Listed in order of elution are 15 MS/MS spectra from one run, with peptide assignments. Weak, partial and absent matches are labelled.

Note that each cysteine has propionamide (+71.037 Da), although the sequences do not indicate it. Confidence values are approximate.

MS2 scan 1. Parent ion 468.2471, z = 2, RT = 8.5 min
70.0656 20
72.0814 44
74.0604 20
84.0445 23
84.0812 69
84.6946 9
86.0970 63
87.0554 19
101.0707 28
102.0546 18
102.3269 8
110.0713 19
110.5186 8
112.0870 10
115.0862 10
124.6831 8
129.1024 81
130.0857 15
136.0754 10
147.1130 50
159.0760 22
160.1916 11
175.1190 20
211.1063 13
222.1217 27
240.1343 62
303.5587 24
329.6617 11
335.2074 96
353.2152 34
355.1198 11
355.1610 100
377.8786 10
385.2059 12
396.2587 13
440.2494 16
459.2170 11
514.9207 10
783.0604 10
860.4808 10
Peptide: none found
Measured neutral mass: 934.480 Da

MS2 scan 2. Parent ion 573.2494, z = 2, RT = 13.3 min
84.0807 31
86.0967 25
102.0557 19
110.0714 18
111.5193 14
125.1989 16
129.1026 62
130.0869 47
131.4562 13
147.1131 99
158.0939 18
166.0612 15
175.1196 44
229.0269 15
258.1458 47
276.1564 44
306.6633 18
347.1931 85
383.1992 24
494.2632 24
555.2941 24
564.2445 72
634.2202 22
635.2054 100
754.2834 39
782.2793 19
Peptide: no confident match
Measured neutral mass: 1144.484 Da

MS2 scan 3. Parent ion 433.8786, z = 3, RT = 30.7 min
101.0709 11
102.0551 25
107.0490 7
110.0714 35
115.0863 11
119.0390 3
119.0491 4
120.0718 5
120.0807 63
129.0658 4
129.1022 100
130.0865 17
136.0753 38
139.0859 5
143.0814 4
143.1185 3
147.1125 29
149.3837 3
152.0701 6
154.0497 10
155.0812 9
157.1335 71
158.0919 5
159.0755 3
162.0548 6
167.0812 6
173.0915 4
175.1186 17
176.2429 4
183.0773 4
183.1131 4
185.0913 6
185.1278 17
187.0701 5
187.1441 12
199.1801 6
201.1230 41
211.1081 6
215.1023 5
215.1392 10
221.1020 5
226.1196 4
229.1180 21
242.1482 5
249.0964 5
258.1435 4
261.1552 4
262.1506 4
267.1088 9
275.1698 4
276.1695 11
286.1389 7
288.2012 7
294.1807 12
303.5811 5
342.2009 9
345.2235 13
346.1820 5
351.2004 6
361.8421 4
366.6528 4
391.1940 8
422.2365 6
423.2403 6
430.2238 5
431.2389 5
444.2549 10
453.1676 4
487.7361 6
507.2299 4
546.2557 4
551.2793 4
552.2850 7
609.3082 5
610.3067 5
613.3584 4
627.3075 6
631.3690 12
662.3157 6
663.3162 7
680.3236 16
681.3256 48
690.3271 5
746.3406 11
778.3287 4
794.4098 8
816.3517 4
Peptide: no peptide assigned
Measured neutral mass: 1298.614 Da

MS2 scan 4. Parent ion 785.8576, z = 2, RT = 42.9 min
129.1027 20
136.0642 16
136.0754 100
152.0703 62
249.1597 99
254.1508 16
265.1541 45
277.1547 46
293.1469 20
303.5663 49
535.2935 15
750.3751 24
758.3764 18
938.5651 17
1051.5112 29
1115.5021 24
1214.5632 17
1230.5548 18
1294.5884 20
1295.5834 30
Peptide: no confident match
Measured neutral mass: 1569.701 Da

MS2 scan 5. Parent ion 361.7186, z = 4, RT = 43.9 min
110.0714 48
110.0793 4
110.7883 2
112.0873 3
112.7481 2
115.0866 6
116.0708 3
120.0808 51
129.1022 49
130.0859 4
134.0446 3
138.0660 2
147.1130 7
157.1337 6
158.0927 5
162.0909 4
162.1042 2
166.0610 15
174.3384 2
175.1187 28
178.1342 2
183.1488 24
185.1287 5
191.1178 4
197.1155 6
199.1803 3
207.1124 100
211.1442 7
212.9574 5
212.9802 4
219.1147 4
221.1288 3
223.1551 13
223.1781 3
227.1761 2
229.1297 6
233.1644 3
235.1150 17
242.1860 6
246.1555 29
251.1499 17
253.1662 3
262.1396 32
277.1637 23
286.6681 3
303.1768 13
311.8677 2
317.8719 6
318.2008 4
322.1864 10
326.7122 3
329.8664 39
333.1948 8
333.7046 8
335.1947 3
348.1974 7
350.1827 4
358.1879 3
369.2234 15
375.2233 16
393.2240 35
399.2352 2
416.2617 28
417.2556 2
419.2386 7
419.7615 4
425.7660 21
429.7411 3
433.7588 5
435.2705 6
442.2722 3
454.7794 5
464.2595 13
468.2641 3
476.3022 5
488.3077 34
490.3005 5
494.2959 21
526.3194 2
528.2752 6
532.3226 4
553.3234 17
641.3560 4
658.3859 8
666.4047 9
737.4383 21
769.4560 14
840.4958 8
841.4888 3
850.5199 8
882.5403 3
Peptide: LREELKPIAFAR picked at isotope +1 (good)
Monoisotopic mass: 1441.8405 Da | Share of listed intensity explained: 22% | Cleavages seen: 10 of 11 | Measured neutral mass: 1442.845 Da (M+1 peak)
Annotation: 112.0873 is immonium R-NH3; 120.0808 is immonium F; 158.0927 is y1-NH3; 175.1187 is y1; 191.1178 is b3-H2O 2+; 197.1155 is y3 2+; 229.1297 is y2-NH3; 246.1555 is y2; 253.1662 is b2-NH3; 333.1948 is y11 4+; 393.2240 is y3; 399.2352 is b3; 433.7588 is b7 2+; 464.2595 is y4; 490.3005 is b8 2+; 528.2752 is b4; 641.3560 is b5; 769.4560 is b6

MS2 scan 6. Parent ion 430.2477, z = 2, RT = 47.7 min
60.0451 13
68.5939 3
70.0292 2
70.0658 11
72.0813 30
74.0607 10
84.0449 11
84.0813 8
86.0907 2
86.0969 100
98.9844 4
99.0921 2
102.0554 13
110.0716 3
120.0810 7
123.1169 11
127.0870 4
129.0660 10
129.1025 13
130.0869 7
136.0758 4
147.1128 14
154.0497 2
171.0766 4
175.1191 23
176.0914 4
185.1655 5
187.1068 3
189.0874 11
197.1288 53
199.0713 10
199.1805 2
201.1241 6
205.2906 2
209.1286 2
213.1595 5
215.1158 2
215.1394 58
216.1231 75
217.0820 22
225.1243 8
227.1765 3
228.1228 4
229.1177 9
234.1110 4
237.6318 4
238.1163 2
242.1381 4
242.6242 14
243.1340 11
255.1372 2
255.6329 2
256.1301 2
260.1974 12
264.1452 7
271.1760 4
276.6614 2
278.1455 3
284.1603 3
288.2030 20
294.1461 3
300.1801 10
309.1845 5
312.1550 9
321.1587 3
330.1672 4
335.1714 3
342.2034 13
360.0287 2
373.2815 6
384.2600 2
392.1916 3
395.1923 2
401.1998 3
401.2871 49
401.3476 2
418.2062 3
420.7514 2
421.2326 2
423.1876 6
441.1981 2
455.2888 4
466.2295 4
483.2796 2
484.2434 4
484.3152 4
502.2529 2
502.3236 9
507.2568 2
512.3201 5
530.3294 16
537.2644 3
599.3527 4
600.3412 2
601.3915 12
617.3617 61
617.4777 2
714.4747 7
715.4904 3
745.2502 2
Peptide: EISELLR (fair)
Measured neutral mass: 858.481 Da
Annotation: 60.0451 is immonium S; 84.0449 is immonium E-H2O; 86.0969 is immonium L/I; 102.0554 is a1; 175.1191 is y1; 189.0874 is int(SE-CO); 199.0713 is int(SE-H2O); 199.1805 is int(LL-CO); 201.1241 is int(IS); 215.1394 is a2; 217.0820 is int(SE); 225.1243 is b2-H2O; 227.1765 is int(LL); 243.1340 is b2; 271.1760 is y2-NH3; 288.2030 is y2; 300.1801 is y5-H2O 2+; 309.1845 is y5 2+; 312.1550 is b3-H2O; 330.1672 is b3; 384.2600 is y3-NH3; 401.2871 is y3; 441.1981 is b4-H2O; 512.3201 is y4-H2O; 530.3294 is y4; 599.3527 is y5-H2O; 600.3412 is y5-NH3; 617.3617 is y5

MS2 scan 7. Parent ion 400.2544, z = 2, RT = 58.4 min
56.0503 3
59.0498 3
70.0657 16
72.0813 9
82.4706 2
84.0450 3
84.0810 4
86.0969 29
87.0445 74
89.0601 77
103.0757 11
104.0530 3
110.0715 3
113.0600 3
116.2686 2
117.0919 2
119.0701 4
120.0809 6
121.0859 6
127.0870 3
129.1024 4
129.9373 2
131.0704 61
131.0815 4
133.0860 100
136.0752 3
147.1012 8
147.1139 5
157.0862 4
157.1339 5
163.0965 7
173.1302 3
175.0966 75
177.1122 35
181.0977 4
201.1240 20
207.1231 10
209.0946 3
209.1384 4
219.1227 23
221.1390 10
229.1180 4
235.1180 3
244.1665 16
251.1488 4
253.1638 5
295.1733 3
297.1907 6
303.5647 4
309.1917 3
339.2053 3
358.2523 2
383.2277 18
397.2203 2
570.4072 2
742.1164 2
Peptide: no peptide assigned
Measured neutral mass: 798.494 Da

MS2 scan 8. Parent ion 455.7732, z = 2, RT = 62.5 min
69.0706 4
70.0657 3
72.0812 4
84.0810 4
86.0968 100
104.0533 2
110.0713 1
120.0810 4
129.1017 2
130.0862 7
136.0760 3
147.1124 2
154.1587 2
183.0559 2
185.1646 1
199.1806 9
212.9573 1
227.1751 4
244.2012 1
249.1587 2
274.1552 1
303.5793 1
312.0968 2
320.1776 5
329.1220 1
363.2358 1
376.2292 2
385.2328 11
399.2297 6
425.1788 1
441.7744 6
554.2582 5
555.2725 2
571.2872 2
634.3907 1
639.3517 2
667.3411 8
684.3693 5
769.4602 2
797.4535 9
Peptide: IILYFNK (tentative)
Measured neutral mass: 909.532 Da
Annotation: 84.0810 is immonium K-NH3; 86.0968 is immonium L/I; 120.0810 is immonium F; 129.1017 is y1-H2O; 130.0862 is y1-NH3; 136.0760 is immonium Y; 147.1124 is y1; 199.1806 is a2; 227.1751 is b2; 399.2297 is y6 2+; 425.1788 is int(YFN); 554.2582 is y4-NH3; 571.2872 is y4; 667.3411 is y5-NH3; 684.3693 is y5; 797.4535 is y6

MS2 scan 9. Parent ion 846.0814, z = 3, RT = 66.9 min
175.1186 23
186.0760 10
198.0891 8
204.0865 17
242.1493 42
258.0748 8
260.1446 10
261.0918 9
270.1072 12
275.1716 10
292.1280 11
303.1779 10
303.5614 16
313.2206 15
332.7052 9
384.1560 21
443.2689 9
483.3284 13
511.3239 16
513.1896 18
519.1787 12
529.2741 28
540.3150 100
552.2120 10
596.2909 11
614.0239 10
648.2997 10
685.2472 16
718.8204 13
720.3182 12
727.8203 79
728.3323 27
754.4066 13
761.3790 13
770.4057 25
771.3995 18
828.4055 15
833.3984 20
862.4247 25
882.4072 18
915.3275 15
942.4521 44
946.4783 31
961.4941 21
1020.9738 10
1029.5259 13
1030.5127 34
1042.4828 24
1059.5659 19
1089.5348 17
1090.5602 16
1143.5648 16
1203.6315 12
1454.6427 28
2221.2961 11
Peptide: GALVGLLDGASQPGDGGEGDTEPPAGAK (good)
Monoisotopic mass: 2535.2089 Da | Precursor mass error: +5.3 ppm | Share of listed intensity explained: 36% | Cleavages seen: 7 of 27 | From protein: ATP-binding cassette sub-family C member 6 (ABCC6, G5E626) | Measured neutral mass: 2535.222 Da
Annotation: 242.1493 is b3; 270.1072 is int(PGD); 275.1716 is y3; 483.3284 is a6; 511.3239 is b6; 540.3150 is y6; 718.8204 is y16-H2O 2+; 727.8203 is y16 2+; 770.4057 is y8; 942.4521 is y10; 1454.6427 is y16

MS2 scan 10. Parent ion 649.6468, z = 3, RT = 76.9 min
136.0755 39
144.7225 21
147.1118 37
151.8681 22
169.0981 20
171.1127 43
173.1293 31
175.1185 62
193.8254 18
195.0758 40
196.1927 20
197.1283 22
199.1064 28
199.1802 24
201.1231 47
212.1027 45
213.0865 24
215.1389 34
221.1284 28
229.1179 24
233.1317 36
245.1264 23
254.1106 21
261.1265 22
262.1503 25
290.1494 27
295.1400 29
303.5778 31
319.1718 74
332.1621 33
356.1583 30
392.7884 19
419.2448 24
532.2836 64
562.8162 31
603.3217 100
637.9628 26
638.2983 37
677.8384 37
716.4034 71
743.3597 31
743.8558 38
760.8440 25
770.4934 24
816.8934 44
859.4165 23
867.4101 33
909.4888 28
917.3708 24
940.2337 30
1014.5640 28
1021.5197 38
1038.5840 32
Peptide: no confident match
Measured neutral mass: 1945.919 Da

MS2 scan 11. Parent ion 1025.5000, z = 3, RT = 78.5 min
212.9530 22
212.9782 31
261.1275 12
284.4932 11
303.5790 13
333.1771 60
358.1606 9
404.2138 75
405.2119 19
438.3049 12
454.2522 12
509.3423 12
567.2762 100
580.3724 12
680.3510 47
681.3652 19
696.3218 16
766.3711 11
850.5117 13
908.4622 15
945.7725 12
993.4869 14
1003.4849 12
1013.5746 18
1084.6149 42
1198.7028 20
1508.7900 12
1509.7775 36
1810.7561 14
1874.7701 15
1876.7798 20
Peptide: no peptide assigned
Measured neutral mass: 3073.478 Da

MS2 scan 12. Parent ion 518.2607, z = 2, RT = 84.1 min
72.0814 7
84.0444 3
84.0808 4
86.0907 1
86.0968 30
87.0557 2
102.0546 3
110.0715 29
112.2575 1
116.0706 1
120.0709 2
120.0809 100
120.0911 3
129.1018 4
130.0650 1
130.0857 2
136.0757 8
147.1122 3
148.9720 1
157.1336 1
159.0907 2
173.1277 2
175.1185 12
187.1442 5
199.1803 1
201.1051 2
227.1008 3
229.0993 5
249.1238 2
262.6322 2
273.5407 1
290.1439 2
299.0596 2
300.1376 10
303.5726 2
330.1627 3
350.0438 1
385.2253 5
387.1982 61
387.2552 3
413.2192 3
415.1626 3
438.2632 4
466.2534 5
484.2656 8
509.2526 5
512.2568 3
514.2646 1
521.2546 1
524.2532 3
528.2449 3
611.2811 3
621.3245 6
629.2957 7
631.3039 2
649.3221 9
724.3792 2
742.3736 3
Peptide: no peptide assigned
Measured neutral mass: 1034.507 Da

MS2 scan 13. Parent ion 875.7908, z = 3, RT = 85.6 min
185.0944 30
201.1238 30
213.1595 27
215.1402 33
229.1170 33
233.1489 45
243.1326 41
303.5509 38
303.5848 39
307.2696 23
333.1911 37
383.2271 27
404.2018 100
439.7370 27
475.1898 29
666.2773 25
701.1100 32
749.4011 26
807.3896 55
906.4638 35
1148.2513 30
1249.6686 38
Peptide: no reliable match
Measured neutral mass: 2624.351 Da

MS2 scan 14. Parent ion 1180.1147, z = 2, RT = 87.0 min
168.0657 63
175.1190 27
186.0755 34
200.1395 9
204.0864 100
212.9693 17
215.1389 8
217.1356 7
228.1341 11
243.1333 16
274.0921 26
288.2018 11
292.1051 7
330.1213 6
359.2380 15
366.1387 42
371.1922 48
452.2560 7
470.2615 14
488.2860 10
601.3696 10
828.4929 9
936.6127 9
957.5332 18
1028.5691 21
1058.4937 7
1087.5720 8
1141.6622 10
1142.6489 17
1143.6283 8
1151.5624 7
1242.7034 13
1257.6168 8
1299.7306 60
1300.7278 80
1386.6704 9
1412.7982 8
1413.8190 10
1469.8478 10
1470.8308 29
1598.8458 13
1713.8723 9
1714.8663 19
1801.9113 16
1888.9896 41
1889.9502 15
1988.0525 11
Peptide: ELEKSQRSQISSVNADVEALR (good)
Monoisotopic mass: 2358.2139 Da | Precursor mass error: +0.4 ppm | Share of listed intensity explained: 10% | Cleavages seen: 6 of 20 | Measured neutral mass: 2358.215 Da
Annotation: 175.1190 is y1; 215.1389 is a2; 243.1333 is b2; 288.2018 is y2; 359.2380 is y3; 488.2860 is y4; 1988.0525 is y18

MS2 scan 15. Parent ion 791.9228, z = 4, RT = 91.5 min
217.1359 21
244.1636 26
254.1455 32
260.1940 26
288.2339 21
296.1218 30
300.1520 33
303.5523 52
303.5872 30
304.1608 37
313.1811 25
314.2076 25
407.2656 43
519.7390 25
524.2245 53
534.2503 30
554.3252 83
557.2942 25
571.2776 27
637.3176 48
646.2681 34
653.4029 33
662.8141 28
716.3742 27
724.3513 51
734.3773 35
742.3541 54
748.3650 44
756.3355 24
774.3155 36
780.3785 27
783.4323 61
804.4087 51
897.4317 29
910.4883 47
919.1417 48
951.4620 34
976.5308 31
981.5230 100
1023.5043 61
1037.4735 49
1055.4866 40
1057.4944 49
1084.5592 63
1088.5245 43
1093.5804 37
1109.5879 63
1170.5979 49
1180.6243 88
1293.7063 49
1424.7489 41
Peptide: none found
Measured neutral mass: 3163.662 Da

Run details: The sample analysed here came from Bos taurus. Sample details: strain: German Holstein; material: kidney cortex and medulla; medium: total mixed ration, 15% crude protein. The digesting enzyme was trypsin. For these measurements the instrument was Q Exactive HF.